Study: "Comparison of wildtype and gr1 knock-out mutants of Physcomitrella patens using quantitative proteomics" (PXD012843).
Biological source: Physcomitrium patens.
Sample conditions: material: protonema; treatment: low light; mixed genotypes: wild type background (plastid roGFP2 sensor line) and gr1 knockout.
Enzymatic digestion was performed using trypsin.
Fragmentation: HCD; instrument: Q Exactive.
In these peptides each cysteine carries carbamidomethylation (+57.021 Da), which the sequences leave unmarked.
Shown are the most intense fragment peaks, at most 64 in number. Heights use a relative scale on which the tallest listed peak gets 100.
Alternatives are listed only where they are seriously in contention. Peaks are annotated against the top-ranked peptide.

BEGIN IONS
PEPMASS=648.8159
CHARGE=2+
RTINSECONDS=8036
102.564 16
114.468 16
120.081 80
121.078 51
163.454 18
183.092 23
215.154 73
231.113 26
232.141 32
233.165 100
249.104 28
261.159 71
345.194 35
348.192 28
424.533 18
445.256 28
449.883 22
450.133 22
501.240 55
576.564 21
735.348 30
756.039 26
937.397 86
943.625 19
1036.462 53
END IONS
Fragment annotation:
232.141	y2
501.240	y5
735.348	y7
937.397	y9
1036.462	y10
261.159	b2
233.165	a2
120.081	F immonium
Proposed peptide: FLVSDSFPGN[+0.9840]GR - 85%; else another sequence or form - 15%
Precursor mass error: +2.0 ppm
Explained intensity: 52%
Order taken from the database: F1-L2, S4-D5, S6-F7, P8-N10, G11-R12